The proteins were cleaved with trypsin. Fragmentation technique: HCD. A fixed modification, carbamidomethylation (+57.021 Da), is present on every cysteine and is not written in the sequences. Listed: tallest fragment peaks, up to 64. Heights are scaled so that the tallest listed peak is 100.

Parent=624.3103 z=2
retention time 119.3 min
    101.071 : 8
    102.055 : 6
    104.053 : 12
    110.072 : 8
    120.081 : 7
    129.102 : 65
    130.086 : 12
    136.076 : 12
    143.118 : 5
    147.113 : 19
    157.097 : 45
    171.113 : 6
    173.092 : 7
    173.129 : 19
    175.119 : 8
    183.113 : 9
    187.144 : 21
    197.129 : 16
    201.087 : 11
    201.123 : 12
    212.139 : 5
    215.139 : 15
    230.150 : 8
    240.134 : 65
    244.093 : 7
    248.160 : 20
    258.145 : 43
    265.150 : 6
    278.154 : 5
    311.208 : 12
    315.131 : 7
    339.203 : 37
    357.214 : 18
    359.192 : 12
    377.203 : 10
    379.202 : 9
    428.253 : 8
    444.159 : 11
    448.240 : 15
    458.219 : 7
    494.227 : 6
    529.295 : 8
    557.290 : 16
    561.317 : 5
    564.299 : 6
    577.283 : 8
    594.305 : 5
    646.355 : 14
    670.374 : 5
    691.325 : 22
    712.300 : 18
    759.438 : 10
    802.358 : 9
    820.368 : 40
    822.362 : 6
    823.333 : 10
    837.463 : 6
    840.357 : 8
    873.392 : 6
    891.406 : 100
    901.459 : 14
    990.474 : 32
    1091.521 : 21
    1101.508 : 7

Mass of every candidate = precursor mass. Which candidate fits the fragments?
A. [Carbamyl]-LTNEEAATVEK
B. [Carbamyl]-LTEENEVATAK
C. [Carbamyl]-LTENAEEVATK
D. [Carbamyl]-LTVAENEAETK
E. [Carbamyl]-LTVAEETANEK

D, peptide [Carbamyl]-LTVAENEAETK. Matched b and y ions: 7 for A, 6 for B, 7 for C, 16 for D and 12 for E.

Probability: 99%
Fragment matches: 102.055 = immonium E, 129.102 = a1, 130.086 = y1-NH3, 143.118 = internal VA-CO, 147.113 = y1, 157.097 = b1, 171.113 = internal VA, 173.092 = internal AE-CO, 173.129 = internal TV-CO, 183.113 = internal TV-H2O, 201.087 = internal AE, 201.123 = internal TV, 230.150 = a2, 240.134 = b2-H2O, 244.093 = internal EN, 248.160 = y2, 258.145 = b2, 315.131 = internal AEN, 339.203 = b3-H2O, 357.214 = b3, 359.192 = y3-H2O, 377.203 = y3, 428.253 = b4, 448.240 = y4, 529.295 = a5, 557.290 = b5, 577.283 = y5, 691.325 = y6, 802.358 = y7-H2O, 820.368 = y7, 873.392 = y8-H2O, 891.406 = y8, 990.474 = y9, 1091.521 = y10, 1101.508 = b10